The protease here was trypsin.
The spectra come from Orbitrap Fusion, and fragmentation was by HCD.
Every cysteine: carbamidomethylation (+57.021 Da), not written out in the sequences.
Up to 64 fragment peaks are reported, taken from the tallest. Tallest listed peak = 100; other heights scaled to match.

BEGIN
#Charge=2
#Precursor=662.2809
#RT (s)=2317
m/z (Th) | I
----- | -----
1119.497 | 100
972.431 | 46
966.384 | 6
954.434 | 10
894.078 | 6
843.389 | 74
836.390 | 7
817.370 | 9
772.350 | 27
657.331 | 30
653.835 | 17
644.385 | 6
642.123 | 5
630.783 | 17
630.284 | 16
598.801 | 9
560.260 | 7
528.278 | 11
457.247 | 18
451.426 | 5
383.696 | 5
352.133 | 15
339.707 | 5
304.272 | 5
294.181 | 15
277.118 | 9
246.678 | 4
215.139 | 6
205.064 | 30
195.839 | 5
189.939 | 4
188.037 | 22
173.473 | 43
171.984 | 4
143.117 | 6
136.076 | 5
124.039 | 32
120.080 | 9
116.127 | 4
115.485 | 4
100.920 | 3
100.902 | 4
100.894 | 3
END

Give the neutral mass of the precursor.
Subtract 1.00728 from the m/z and multiply the result by 2: 1322.547 Da.

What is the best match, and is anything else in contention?
GM(+15.99)FEADEAYFK (0.99)

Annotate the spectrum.
imm F 120.080
imm Y 136.076
b2 205.064
internal-FE 277.118
y2 294.181
b3 352.133
y3 457.247
y4 528.278
p-CH4SO^2 630.284
p-CH4SO^2+i 630.783
y5 657.331
y6 772.350
y7 843.389
b9-CH4SO 966.384
y8 972.431
y9 1119.497

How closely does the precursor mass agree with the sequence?
From the calculated m/z, 662.2817, an error of -1.3 ppm follows.

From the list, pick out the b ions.
b2 and b3.

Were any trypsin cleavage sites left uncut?
No missed cleavages.